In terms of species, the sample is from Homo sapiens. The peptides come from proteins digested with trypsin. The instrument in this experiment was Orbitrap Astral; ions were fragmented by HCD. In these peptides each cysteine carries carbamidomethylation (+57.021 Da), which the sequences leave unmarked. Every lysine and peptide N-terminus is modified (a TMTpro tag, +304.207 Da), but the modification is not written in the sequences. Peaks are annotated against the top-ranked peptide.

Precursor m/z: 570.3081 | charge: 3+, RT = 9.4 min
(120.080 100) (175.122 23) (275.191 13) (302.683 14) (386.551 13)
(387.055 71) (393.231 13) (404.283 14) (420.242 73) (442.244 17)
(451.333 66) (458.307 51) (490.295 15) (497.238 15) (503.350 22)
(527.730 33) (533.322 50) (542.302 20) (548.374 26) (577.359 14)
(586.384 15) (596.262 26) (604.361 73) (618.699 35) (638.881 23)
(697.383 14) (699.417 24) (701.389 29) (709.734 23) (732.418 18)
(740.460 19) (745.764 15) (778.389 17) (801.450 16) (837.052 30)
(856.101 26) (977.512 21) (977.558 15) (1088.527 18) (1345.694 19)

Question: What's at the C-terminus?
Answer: The residue is arginine (R).

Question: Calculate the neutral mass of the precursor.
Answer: In daltons, 1707.902, from (m/z − 1.00728) × 3.

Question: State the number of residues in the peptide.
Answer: 12 residues in total.

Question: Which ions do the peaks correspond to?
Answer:
m/z 120.08: imm(F)
m/z 175.12: y1
m/z 420.24: b1
m/z 458.31: y4
m/z 533.32: b2
m/z 604.36: b3
m/z 701.39: y6
m/z 732.42: b4
m/z 977.51: y8
m/z 1088.53: y9-NH3

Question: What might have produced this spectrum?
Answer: DIAQFEQDGILR 99%

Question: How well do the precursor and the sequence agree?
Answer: m/z calculated: 570.3112. Resulting error: -5.4 ppm.